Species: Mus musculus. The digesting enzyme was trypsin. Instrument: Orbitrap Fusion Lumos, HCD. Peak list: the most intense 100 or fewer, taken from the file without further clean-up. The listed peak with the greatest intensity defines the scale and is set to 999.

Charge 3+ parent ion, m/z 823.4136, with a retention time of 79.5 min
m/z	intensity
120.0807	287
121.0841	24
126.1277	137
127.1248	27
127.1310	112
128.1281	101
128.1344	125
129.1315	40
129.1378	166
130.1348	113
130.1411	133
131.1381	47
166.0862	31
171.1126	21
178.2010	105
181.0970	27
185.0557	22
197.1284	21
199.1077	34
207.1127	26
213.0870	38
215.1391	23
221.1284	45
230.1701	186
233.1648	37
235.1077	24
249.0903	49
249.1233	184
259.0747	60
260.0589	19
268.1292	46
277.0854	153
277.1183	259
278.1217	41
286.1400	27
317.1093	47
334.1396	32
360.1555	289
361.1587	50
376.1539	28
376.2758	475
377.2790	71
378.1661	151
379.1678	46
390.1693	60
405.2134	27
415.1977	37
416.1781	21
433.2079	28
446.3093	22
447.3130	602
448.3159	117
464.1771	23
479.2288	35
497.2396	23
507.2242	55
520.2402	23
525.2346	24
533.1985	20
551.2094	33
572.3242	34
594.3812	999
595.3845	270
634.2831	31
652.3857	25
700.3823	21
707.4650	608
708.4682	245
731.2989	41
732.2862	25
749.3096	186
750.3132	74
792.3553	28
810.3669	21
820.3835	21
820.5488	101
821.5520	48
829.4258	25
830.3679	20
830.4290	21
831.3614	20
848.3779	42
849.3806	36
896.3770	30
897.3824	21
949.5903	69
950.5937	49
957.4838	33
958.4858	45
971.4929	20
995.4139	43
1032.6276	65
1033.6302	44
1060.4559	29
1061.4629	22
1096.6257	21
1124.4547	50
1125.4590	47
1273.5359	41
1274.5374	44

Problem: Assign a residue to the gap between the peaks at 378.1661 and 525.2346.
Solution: The difference is 147.0685, which corresponds to phenylalanine (F), residue mass 147.0684.

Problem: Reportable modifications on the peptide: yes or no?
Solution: Yes, the following: oxidation on M13 and a TMT 6/10/11-plex tag on K19.

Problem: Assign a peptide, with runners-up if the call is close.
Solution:
1) FETFPTSFSNDVM(ox)EIIFAK(tmt)	99%

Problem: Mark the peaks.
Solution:
  120.0807 imm F
  121.0841 imm F 13C
  126.1277 reporter
  127.1248 reporter
  127.1310 reporter
  128.1281 reporter
  128.1344 reporter
  129.1315 reporter
  129.1378 reporter
  130.1348 reporter
  130.1411 reporter
  131.1381 reporter
  171.1126 internal PT-CO
  181.0970 internal PT-H2O
  199.1077 internal PT
  207.1127 internal SF-CO
  230.1701 intact tag
  235.1077 internal SF
  249.0903 internal M(ox)E-CO
  249.1233 a2
  259.0747 internal M(ox)E-H2O
  268.1292 internal PTS-H2O
  277.0854 internal M(ox)E
  277.1183 b2
  278.1217 b2 13C
  286.1400 internal PTS
  317.1093 internal SND
  360.1555 b3-H2O
  361.1587 b3-H2O 13C
  376.1539 internal VM(ox)E
  376.2758 y1
  377.2790 y1 13C
  378.1661 b3
  379.1678 b3 13C
  390.1693 internal M(ox)EI
  416.1781 internal SNDV
  433.2079 internal FPTS
  447.3130 y2
  448.3159 y2 13C
  464.1771 internal FSND
  497.2396 a4
  507.2242 b4-H2O
  520.2402 internal PTSFS
  525.2346 b4
  594.3812 y3
  595.3845 y3 13C
  634.2831 internal PTSFSN
  707.4650 y4
  708.4682 y4 13C
  792.3553 b7-H2O
  810.3669 b7
  820.5488 y5
  821.5520 y5 13C
  949.5903 y6
  950.5937 y6 13C
  1032.6276 y7-CH4SO
  1033.6302 y7-CH4SO 13C
  1096.6257 y7
  1273.5359 b11
  1274.5374 b11 13C